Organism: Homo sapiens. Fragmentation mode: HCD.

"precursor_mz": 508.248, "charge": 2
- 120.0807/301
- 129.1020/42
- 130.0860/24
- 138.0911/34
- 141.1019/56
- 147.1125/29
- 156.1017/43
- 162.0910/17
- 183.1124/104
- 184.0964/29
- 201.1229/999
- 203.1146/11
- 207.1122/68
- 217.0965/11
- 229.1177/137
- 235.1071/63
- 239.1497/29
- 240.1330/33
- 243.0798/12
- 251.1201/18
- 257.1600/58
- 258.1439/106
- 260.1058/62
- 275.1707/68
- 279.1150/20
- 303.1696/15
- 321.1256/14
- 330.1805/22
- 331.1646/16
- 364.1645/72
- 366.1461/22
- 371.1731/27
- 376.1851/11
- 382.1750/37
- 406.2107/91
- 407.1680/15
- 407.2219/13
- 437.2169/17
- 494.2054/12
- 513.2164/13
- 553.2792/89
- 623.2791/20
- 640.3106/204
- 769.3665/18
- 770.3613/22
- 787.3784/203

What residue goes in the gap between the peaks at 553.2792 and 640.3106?
The separation is 87.0314, consistent with serine (S) at residue mass 87.0320.

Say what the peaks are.
immonium F	120.0807
y1-H2O+	129.1020
y1-NH3+	130.0860
y1+	147.1125
a2+	201.1229
int. FS-CO	207.1122
int. FS-H2O	217.0965
b2+	229.1177
int. FS	235.1071
int. FM-CO	251.1201
y2-H2O+	257.1600
y2-NH3+	258.1439
int. MQ	260.1058
y2+	275.1707
int. FM	279.1150
int. FSF-H2O	364.1645
int. SFM	366.1461
b3+	376.1851
int. FSF	382.1750
y3+	406.2107
int. SFMQ	494.2054
int. FSFM	513.2164
y4+	553.2792
y5-NH3+	623.2791
y5+	640.3106
y6-H2O+	769.3665
y6+	787.3784

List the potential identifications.
DLFSFMQK
Estimated probability: 0.99

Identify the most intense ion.
m/z 201.1229 is a2+: the first 2 residues (DL), charge 1+, minus CO.

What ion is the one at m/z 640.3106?
The annotation at m/z 640.3106 is y5+, which stands for the last 5 residues (SFMQK), charge 1+.

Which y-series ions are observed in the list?
y1, y2, y3, y4, y5 and y6.

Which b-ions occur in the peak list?
b2 and b3.